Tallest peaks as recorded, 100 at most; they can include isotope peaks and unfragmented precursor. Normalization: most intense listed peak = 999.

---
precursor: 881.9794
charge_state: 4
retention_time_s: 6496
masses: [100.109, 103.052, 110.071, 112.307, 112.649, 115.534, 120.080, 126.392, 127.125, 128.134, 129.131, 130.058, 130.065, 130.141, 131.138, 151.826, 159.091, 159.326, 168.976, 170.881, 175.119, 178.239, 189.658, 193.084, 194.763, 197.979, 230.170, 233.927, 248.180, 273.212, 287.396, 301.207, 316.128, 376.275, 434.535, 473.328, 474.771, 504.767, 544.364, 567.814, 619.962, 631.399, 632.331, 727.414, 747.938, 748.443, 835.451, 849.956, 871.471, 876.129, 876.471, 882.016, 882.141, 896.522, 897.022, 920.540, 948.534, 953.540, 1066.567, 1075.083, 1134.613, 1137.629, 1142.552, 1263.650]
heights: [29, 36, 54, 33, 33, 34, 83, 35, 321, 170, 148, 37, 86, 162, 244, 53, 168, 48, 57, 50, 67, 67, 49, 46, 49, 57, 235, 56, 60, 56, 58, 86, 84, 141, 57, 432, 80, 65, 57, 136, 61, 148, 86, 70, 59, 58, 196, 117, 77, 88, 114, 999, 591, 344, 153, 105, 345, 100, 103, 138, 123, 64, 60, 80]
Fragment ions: immonium F = 120.080 | tag reporter = 127.125 | tag reporter = 128.134 | tag reporter = 129.131 | tag reporter = 130.141 | tag reporter = 131.138 | immonium W = 159.091 | whole tag = 230.170 | WE internal = 316.128 | y1 = 376.275 | y2 = 473.328 | b7²⁺ = 474.771 | y3 = 544.364 | b8²⁺ = 567.814 | y4 = 631.399 | b9²⁺ = 632.331 | y10²⁺ = 747.938 | y10²⁺ iso1 = 748.443 | b6 = 835.451 | y13²⁺ = 896.522 | y13²⁺ iso1 = 897.022 | a7 = 920.540 | b7 = 948.534 | y14²⁺ = 953.540 | y8 = 1066.567 | y16²⁺ = 1075.083 | b8 = 1134.613 | b9 = 1263.650
Assignment: K(tmt)GFSEGLWEIENNPTVK(tmt)ASGYQSAPK(tmt)
Estimated confidence: 98%
PTMs: a TMT 6/10/11-plex tag on K1, a TMT 6/10/11-plex tag on K17 and a TMT 6/10/11-plex tag on K26 | Precursor error: -1.0 ppm | Share of listed intensity explained: 56% | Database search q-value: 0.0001 | From protein: PWWP domain-containing protein (HDGF, A0ABI7X5Q9) | Protein positions: 123-148 | Taxon: Felis catus | Order not shown by the fragments: K1-G6, E11-N12, P14-V16, K17-A18, S19-Q22

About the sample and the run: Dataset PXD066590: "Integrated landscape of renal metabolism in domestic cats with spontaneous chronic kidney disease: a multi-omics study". organism=Felis catus. Recorded for this sample: material: kidney medulla. The digest was prepared with trypsin. Data were collected on Orbitrap Fusion Lumos.